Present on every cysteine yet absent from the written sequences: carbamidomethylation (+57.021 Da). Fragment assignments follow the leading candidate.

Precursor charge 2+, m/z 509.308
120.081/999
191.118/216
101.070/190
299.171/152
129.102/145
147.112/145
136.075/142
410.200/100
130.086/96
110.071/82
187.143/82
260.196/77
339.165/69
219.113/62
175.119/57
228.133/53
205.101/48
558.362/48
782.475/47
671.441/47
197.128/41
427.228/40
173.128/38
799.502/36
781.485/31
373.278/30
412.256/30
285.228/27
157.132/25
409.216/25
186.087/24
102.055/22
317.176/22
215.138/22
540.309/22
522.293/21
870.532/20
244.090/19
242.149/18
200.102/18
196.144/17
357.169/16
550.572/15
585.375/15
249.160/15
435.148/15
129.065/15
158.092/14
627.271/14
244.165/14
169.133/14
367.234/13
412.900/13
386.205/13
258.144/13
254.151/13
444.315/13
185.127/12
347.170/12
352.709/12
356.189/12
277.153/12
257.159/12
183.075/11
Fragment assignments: y1 +K at 147.112; y2 +I at 260.196; y3 +L at 373.278; y4 +A at 444.315; y5 +N at 558.362; y6 +L at 671.441; y7 +Q at 799.502; y8 +A at 870.532; b2 +FA at 219.113; b3 +Q at 347.170; y1-H2O at 129.102; y1-NH3 at 130.086; y7-NH3 at 782.475; a2 at 191.118; internal-AL-CO at 157.132; internal-NA-CO at 158.092; internal-AL at 185.127; internal-NA at 186.087; internal-AQ at 200.102; internal-LN at 228.133; internal-QL at 242.149; internal-LNA at 299.171; internal-QLN at 356.189; internal-LNAL at 412.256; internal-AQLN at 427.228; imm Q at 101.070; imm F at 120.081
Best match: FAQLNALIK, 99%
Modified residues: none
Elemental formula: C48H80N12O12
Calculated monoisotopic mass: 1016.6019 Da
Intensity explained: 70%
Backbone bonds with an ion: 8 of 8
Precursor neutral mass: 1016.601 Da

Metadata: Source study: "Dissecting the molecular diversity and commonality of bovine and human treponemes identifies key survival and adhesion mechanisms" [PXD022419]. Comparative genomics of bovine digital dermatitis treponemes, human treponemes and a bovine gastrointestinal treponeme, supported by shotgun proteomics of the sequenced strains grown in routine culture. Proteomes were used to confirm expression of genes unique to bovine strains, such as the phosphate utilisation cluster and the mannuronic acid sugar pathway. Recorded for this sample: material: cell pellet. Digestion: trypsin. MS used: Q Exactive.